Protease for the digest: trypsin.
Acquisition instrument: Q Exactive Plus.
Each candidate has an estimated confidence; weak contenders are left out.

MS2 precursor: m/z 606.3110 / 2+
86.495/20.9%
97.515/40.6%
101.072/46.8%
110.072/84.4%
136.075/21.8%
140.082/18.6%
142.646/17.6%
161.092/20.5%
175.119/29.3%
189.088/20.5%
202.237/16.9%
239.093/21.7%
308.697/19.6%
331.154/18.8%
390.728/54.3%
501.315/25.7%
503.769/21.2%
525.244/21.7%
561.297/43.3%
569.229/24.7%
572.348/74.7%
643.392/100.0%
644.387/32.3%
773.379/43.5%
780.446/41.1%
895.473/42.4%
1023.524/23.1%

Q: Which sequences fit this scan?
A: STQDHAAAAIAR
Match confidence: almost certain

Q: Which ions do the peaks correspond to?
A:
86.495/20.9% [n/a]
97.515/40.6% [n/a]
101.072/46.8% [immonium Q]
110.072/84.4% [immonium H]
136.075/21.8% [n/a]
140.082/18.6% [n/a]
142.646/17.6% [n/a]
161.092/20.5% [a2]
175.119/29.3% [y1]
189.088/20.5% [b2]
202.237/16.9% [n/a]
239.093/21.7% [n/a]
308.697/19.6% [n/a]
331.154/18.8% [n/a]
390.728/54.3% [y8 2+]
501.315/25.7% [y5]
503.769/21.2% [n/a]
525.244/21.7% [n/a]
561.297/43.3% [n/a]
569.229/24.7% [b5]
572.348/74.7% [y6]
643.392/100.0% [y7]
644.387/32.3% [n/a]
773.379/43.5% [n/a]
780.446/41.1% [y8]
895.473/42.4% [y9]
1023.524/23.1% [y10]

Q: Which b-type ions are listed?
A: b2 and b5.

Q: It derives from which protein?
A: Adenosylhomocysteinase 1 (SAHH1, O23255), residues 90 to 101; it is shared, with other genes numbering 4.

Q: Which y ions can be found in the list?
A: y1, y5, y6, y7, y8, y9 and y10.